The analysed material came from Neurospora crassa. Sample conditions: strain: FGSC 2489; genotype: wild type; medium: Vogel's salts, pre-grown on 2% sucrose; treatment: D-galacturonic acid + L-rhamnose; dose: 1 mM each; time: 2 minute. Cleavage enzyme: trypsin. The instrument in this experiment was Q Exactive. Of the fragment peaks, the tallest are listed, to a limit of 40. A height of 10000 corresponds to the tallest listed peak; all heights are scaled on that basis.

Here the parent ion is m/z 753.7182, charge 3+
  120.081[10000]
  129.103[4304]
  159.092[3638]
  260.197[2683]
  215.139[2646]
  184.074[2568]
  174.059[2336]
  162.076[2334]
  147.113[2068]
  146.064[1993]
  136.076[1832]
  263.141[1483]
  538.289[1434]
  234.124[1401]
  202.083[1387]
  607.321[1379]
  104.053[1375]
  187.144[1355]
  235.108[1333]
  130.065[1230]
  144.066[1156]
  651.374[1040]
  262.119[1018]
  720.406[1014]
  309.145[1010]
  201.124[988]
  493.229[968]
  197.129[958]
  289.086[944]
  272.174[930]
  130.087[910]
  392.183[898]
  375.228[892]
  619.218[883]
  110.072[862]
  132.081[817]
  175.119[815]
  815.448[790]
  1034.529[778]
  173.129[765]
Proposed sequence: (ac)-MDFNSLKDTVSNLTLYDIK (90%)
Modified residues: acetylation on the N-terminus
Formula: C100H159N23O34S
Calculated mass: 2258.1141 Da
Precursor mass error: +8.3 ppm
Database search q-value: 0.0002
Source protein: Epsin-3 (NCU00725, Q7SEF2)
Organism: Neurospora crassa
Precursor neutral mass: 2258.133 Da
Stretches of unproven order: F3-T14
Identified fragments: 120.08 -> immonium F; 129.10 -> y1-H2O; 260.20 -> y2; 215.14 -> internal LT; 184.07 -> internal NS-H2O; 174.06 -> b1; 147.11 -> y1; 146.06 -> a1; 136.08 -> immonium Y; 538.29 -> y4; 234.12 -> internal FN-CO; 202.08 -> internal NS; 104.05 -> immonium M; 187.14 -> internal LT-CO; 651.37 -> y5; 262.12 -> internal FN; 201.12 -> internal SL; 493.23 -> internal TLYD; 197.13 -> internal LT-H2O; 289.09 -> b2; 130.09 -> y1-NH3; 392.18 -> internal LYD; 375.23 -> y3; 619.22 -> b5-H2O; 1034.53 -> y18-H2O(2+); 173.13 -> internal SL-CO